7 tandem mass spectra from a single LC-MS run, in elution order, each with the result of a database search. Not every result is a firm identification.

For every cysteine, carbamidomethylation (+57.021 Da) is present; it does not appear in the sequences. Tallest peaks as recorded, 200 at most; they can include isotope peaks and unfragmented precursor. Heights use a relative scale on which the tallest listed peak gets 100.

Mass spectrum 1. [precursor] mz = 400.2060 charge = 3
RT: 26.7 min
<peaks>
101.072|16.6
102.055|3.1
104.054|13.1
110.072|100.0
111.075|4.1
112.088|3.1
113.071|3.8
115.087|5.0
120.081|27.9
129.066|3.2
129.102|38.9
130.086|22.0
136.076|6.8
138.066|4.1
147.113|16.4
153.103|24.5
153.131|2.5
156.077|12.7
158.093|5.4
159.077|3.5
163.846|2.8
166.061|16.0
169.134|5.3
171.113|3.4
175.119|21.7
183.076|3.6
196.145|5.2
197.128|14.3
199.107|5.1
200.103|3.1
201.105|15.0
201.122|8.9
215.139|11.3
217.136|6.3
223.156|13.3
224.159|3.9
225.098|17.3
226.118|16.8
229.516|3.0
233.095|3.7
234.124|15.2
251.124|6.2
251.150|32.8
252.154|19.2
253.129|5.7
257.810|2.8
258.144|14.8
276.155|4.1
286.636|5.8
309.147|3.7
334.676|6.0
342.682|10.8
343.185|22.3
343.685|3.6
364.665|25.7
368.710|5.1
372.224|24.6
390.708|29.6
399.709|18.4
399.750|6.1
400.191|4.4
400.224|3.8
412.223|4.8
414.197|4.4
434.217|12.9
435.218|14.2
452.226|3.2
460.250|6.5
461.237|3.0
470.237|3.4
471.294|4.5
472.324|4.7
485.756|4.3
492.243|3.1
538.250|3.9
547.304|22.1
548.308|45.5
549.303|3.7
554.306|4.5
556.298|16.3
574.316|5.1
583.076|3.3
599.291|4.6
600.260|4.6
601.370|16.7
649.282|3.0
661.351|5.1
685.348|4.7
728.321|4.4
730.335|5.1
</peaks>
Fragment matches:
147.113: y1
372.224: y3
471.294: y4
368.710: y6++
412.223: y7++
485.756: y8++
600.260: b5
728.321: b6
364.665: b6++
414.197: b7++
129.102: y1-H2O
130.086: y1-NH3
258.144: y2-NH3
201.105: a2
452.226: internal SHQV
101.072: immonium Q
104.054: immonium M
110.072: immonium H
120.081: immonium F
111.075: immonium H isotope
Putative peptide: PMFSHQVPQK
Confidence: confident
Taxon: Homo sapiens

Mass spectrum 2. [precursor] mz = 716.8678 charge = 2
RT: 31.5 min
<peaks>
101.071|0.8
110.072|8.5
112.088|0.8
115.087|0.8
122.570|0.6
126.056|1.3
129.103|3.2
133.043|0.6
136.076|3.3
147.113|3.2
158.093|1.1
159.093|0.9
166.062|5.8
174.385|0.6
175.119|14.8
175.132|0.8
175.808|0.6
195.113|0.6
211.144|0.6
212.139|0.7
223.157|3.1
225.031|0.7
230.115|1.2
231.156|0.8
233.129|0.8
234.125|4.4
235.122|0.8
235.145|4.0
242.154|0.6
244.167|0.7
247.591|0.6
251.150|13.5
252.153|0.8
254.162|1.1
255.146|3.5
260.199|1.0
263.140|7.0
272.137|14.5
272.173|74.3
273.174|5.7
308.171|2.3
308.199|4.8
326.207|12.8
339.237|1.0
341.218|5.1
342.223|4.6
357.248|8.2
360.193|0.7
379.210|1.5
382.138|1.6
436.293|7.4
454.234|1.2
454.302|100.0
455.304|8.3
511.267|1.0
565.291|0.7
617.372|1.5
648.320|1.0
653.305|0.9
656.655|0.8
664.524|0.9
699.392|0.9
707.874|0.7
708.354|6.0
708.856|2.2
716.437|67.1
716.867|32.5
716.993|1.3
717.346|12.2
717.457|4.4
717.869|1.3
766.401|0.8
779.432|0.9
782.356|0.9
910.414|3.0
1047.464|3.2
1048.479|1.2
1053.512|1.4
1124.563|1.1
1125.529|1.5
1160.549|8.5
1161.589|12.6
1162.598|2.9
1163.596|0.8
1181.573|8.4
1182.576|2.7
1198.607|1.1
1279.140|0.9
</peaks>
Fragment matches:
175.119: y1
272.173: y2
653.305: y5
1053.512: y8
1124.563: y9
1181.573: y10
251.150: b2
308.171: b3
379.210: b4
565.291: b5
779.432: b7
1160.549: b10
158.093: y1-NH3
254.162: y2-H2O
255.146: y2-NH3
648.320: b6-H2O
223.157: a2
382.138: internal HED
110.072: immonium H
112.088: immonium R-NH3
159.093: immonium W
252.153: b2 isotope
273.174: y2 isotope
1182.576: y10 isotope
Putative peptide: LHGAWTLHEDPR isolated at M+1
Confidence: likely

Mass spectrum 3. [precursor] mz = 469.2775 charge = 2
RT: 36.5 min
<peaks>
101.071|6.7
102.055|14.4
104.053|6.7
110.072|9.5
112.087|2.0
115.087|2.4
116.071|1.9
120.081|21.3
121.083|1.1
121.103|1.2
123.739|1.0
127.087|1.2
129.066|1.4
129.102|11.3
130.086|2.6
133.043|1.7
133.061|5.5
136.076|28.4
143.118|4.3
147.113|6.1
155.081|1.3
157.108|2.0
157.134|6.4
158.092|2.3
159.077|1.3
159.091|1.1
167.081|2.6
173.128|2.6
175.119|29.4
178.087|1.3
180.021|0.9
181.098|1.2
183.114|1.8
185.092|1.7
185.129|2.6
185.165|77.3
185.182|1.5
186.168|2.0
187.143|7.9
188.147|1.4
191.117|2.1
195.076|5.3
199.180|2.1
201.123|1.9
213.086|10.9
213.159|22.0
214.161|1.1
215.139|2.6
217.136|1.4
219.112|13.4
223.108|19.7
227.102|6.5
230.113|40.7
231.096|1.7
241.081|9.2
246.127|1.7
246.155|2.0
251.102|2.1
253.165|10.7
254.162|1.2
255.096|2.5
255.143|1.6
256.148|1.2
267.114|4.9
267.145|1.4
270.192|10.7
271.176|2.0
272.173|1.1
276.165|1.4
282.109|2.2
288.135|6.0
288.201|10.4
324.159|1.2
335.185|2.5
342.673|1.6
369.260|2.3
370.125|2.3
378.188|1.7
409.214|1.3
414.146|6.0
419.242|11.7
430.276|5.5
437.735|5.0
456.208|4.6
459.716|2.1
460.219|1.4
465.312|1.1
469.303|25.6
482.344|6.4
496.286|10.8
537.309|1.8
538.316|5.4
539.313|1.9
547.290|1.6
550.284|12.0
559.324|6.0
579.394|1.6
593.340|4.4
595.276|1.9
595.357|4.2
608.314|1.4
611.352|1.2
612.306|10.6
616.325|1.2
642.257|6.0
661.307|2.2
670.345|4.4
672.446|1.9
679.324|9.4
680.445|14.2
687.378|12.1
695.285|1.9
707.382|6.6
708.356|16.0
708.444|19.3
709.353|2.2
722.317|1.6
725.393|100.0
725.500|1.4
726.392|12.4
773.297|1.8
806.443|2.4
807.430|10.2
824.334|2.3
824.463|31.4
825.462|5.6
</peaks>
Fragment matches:
133.061: y1
230.113: y2
456.208: y4
612.306: y5
725.393: y6
824.463: y7
213.159: b2
482.344: b4
579.394: b5
708.444: b6
213.086: y2-NH3
707.382: y6-H2O
806.443: y7-H2O
807.430: y7-NH3
185.165: a2
680.445: a6
227.102: internal PE
254.162: internal RP
270.192: internal IR
369.260: internal VIR
496.286: internal IRPE
102.055: immonium E
112.087: immonium R-NH3
186.168: a2 isotope
214.161: b2 isotope
726.392: y6 isotope
825.462: y7 isotope
Putative peptide: IVIRPEPN
Confidence: confident
Taxon: Homo sapiens

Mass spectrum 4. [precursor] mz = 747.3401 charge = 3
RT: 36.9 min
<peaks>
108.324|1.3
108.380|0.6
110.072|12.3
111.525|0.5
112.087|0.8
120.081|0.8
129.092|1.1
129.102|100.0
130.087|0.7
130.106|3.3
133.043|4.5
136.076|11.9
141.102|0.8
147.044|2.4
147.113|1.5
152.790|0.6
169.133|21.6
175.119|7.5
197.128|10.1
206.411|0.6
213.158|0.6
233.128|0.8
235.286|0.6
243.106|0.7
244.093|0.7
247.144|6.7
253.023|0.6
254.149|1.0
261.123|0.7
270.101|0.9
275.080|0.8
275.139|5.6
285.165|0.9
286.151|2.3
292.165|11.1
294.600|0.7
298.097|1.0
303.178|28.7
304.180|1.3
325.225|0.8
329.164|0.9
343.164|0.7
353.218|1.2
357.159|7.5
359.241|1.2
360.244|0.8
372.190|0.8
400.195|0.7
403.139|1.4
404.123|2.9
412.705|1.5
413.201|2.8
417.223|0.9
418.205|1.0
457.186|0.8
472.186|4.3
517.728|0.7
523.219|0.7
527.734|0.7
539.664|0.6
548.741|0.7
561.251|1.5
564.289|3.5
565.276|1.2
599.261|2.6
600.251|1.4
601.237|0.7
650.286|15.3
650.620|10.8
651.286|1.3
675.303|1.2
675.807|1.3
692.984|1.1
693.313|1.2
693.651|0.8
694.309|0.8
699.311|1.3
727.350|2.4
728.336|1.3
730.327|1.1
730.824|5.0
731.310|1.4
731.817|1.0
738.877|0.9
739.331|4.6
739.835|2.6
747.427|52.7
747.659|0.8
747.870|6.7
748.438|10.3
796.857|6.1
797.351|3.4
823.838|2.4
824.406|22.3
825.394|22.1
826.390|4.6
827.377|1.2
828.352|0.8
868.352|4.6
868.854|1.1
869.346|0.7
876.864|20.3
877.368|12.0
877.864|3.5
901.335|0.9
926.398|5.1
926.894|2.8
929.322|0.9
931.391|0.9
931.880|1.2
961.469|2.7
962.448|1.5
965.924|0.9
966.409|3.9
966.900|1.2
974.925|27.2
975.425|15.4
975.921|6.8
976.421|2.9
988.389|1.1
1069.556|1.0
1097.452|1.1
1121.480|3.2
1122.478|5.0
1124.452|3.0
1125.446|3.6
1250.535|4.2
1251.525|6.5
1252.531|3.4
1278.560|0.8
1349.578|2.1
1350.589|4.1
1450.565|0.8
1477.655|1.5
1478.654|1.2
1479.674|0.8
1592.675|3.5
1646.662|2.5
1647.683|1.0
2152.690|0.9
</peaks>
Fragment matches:
175.119: y1
303.178: y2
417.223: y3
564.289: y4
727.350: y5
824.406: y6
412.705: y6++
961.469: y7
1121.480: y8
561.251: y8++
1250.535: y9
675.303: y10++
1477.655: y11
739.331: y11++
1592.675: y12
796.857: y12++
876.864: y13++
926.398: y14++
974.925: y15++
650.286: y15+++
692.984: y16+++
292.165: b2
285.165: y2-H2O
286.151: y2-NH3
400.195: y3-NH3
730.327: y11-H2O++
730.824: y11-NH3++
868.352: y13-NH3++
965.924: y15-H2O++
966.409: y15-NH3++
275.139: b2-NH3
372.190: b3-NH3
169.133: internal PV-CO
197.128: internal PV
233.128: internal PY-CO
244.093: internal N[Deamidated]Q
261.123: internal PY
270.101: internal CH-CO
298.097: internal CH
325.225: internal KPV
343.164: internal N[Deamidated]QV
357.159: internal PVC
404.123: internal CN[Deamidated]Q
472.186: internal PVCN[Deamidated]
699.311: internal PVCN[Deamidated]QV
110.072: immonium H
112.087: immonium R-NH3
120.081: immonium F
133.043: immonium C(cam)
136.076: immonium Y
304.180: y2 isotope
650.620: y15+++ isotope
675.807: y10++ isotope
693.313: y16+++ isotope
693.651: y16+++ 2nd isotope
739.835: y11++ isotope
868.854: y13-NH3++ isotope
877.368: y13++ isotope
877.864: y13++ 2nd isotope
926.894: y14++ isotope
975.425: y15++ isotope
975.921: y15++ 2nd isotope
976.421: y15++ 3rd isotope
1478.654: y11 isotope
Putative peptide: YKPVCN[Deamidated]QVECHPYFNQR
Confidence: likely
Also possible: YKPVCNQVECHPYFN[Deamidated]QR, unlikely
The site of the modification is ambiguous.

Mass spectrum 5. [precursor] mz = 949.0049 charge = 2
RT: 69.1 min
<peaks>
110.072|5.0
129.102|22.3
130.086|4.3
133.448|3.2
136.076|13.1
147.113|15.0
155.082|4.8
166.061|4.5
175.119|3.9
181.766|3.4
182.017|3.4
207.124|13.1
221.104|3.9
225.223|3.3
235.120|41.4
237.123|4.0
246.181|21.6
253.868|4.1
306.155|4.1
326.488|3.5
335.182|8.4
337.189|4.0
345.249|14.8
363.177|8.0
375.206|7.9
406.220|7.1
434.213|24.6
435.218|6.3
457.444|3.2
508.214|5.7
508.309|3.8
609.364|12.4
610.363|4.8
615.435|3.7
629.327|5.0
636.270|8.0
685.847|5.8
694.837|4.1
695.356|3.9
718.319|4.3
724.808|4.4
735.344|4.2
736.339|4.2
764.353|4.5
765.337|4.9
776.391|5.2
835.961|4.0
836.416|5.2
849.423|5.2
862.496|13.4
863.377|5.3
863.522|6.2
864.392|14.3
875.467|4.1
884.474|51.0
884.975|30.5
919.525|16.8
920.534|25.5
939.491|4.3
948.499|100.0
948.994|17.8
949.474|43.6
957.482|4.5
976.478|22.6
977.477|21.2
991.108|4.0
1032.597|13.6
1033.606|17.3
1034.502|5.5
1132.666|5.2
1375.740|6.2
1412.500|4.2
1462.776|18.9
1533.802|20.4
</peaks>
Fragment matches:
147.113: y1
246.181: y2
345.249: y3
508.309: y4
609.364: y5
862.496: y8
919.525: y9
1032.597: y10
1375.740: y13
1462.776: y14
1533.802: y15
884.474: y17++
363.177: b4
434.213: b5
636.270: b7
864.392: b9
1034.502: b11
694.837: b15++
129.102: y1-H2O
130.086: y1-NH3
875.467: y17-H2O++
685.847: b15-H2O++
335.182: a4
406.220: a5
939.491: parent-H2O++
948.499: parent++
155.082: internal GP
207.124: internal PH-CO
235.120: internal PH
306.155: internal APH
508.214: internal PHASD
110.072: immonium H
136.076: immonium Y
435.218: b5 isotope
610.363: y5 isotope
884.975: y17++ isotope
920.534: y9 isotope
948.994: parent++ isotope
1033.606: y10 isotope
Putative peptide: GAPHASDQ[Deamidated]VLGPGVTYVVK isolated at M+1
Confidence: probable
Taxon: Homo sapiens

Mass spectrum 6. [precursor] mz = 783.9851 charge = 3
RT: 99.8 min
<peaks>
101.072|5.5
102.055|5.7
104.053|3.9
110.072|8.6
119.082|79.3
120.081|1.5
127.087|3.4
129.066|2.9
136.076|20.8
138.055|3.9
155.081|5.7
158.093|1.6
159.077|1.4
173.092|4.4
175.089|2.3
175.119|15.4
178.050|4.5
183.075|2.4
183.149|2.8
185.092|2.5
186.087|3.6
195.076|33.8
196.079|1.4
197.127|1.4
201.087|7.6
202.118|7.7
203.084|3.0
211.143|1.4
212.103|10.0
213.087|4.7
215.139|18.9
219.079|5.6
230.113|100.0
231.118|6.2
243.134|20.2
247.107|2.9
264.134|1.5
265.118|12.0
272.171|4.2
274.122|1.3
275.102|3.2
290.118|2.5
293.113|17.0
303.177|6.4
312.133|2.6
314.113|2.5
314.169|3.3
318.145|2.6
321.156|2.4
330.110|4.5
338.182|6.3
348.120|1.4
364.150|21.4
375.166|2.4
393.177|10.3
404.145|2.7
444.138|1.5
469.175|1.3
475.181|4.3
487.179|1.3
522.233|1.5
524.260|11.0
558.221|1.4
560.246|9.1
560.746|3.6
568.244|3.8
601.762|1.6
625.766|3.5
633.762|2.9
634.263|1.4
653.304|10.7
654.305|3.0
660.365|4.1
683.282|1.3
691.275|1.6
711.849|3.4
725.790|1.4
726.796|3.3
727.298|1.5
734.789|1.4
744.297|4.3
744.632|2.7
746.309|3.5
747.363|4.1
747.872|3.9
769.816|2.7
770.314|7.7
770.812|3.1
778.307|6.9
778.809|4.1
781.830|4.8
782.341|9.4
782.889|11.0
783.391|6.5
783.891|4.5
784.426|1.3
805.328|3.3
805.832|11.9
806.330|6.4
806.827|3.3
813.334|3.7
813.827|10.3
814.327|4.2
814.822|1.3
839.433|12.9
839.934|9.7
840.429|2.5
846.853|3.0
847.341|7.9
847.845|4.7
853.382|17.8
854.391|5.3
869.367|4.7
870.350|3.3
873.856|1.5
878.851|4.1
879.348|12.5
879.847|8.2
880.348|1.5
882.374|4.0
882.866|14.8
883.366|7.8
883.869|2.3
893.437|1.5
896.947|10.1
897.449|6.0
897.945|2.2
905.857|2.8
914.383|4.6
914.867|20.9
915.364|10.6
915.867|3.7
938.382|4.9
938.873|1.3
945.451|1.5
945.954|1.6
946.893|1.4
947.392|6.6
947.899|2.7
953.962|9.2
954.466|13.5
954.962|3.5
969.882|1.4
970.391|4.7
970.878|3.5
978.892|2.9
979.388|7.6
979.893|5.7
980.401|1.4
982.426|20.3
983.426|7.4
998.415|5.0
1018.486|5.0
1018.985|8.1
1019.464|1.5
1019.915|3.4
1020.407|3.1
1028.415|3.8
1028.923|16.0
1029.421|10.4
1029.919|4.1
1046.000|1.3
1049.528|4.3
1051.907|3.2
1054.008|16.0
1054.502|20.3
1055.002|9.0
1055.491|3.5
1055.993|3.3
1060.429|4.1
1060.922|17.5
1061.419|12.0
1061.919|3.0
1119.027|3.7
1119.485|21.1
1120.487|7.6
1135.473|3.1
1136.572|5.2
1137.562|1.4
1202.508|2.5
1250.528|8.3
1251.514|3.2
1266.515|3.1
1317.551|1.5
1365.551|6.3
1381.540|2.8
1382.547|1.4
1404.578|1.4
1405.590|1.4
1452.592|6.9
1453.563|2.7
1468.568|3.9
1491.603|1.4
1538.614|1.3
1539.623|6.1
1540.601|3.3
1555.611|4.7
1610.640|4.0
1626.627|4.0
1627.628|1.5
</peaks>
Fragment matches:
175.119: y1
338.182: y2
524.260: y3
653.304: y4
782.341: y5
853.382: y6
982.426: y7
1119.485: y8
560.246: y8++
1250.528: y9
625.766: y9++
1365.551: y10
683.282: y10++
1452.592: y11
726.796: y11++
1539.623: y12
770.314: y12++
1610.640: y13
805.832: y13++
879.348: y14++
914.867: y15++
979.388: y16++
1060.922: y17++
230.113: b2
393.177: b3
158.093: y1-NH3
321.156: y2-NH3
870.350: y14-H2O++
882.866: y15-CH4SO++
905.857: y15-H2O++
947.392: y16-CH4SO++
970.391: y16-H2O++
970.878: y16-NH3++
1028.923: y17-CH4SO++
1051.907: y17-H2O++
212.103: b2-H2O
213.087: b2-NH3
375.166: b3-H2O
202.118: a2
778.307: parent-NH3+++
159.077: internal AS
173.092: internal EA-CO
183.075: internal EA-H2O
201.087: internal EA
219.079: internal AM[Oxidation]
265.118: internal YE-CO
275.102: internal YE-H2O
290.118: internal AM[Oxidation]A
293.113: internal YE
330.110: internal EAM[Oxidation]-H2O
348.120: internal EAM[Oxidation]
364.150: internal YEA
101.072: immonium Q
102.055: immonium E
104.053: immonium M
110.072: immonium H
136.076: immonium Y
231.118: b2 isotope
560.746: y8++ isotope
654.305: y4 isotope
727.298: y11++ isotope
770.812: y12++ isotope
806.330: y13++ isotope
806.827: y13++ 2nd isotope
854.391: y6 isotope
879.847: y14++ isotope
880.348: y14++ 2nd isotope
883.366: y15-CH4SO++ isotope
883.869: y15-CH4SO++ 2nd isotope
915.364: y15++ isotope
915.867: y15++ 2nd isotope
947.899: y16-CH4SO++ isotope
979.893: y16++ isotope
980.401: y16++ 2nd isotope
983.426: y7 isotope
1029.421: y17-CH4SO++ isotope
1029.919: y17-CH4SO++ 2nd isotope
1061.419: y17++ isotope
1061.919: y17++ 2nd isotope
1120.487: y8 isotope
Putative peptide: TQYEAM[Oxidation]ASSN[Deamidated]MHEAEEWYR
Confidence: confident
Taxon: Homo sapiens

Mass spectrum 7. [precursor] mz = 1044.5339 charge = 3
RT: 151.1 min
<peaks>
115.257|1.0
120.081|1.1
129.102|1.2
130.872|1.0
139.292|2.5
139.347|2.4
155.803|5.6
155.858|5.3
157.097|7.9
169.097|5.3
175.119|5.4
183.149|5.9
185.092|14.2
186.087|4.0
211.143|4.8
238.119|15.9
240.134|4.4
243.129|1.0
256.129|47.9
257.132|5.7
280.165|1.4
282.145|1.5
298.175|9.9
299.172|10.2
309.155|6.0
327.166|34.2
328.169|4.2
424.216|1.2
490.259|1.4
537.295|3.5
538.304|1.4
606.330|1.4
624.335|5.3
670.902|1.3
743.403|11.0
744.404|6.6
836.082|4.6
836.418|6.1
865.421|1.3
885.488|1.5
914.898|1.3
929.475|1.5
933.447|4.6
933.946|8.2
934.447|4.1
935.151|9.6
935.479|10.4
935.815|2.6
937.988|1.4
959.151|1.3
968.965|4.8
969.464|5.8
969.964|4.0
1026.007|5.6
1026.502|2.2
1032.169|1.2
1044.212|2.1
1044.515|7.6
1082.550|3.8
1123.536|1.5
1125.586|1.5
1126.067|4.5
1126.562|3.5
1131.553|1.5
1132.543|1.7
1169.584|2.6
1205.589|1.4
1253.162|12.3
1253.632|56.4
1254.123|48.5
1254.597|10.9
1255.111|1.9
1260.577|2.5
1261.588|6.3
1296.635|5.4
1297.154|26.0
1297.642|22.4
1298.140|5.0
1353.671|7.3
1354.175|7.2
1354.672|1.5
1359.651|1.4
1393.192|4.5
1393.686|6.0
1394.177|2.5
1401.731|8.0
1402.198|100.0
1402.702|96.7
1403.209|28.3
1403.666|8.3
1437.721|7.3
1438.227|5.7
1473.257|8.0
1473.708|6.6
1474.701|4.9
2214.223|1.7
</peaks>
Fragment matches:
175.119: y1
933.946: y18++
1026.007: y20++
1082.550: y21++
1126.067: y22++
1169.584: y23++
1253.632: y25++
1297.154: y26++
1353.671: y27++
1402.198: y28++
1437.721: y29++
1473.257: y30++
185.092: b2
256.129: b3
327.166: b4
424.216: b5
537.295: b6
624.335: b7
1393.192: y28-H2O++
238.119: b3-H2O
309.155: b4-H2O
606.330: b7-H2O
157.097: a2
299.172: a4
169.097: internal PA
183.149: internal PL-CO
186.087: internal AGG
211.143: internal PL
240.134: internal PAA
280.165: internal PLS-H2O
282.145: internal PSP
298.175: internal PLS
120.081: immonium F
257.132: b3 isotope
328.169: b4 isotope
934.447: y18++ isotope
1026.502: y20++ isotope
1126.562: y22++ isotope
1254.123: y25++ isotope
1354.175: y27++ isotope
1354.672: y27++ 2nd isotope
1393.686: y28-H2O++ isotope
1394.177: y28-H2O++ 2nd isotope
1402.702: y28++ isotope
1403.209: y28++ 2nd isotope
1438.227: y29++ isotope
Putative peptide: SPAAPLSPASSLLAGGSGSRPSPEQATAN[Deamidated]FFR isolated at M+2
Confidence: likely
Also possible: SPAAPLSPASSLLAGGSGSRPSPEQ[Deamidated]ATANFFR isolated at M+2, unlikely
Taxon: Homo sapiens

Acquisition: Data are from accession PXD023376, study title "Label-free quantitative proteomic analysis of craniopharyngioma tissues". Origin (species): Homo sapiens. Sample conditions: material: tumor tissue; clinical group: adamantinomatous craniopharyngioma. Cleavage enzyme: trypsin. Note that the data were acquired on Q Exactive Plus with HCD fragmentation.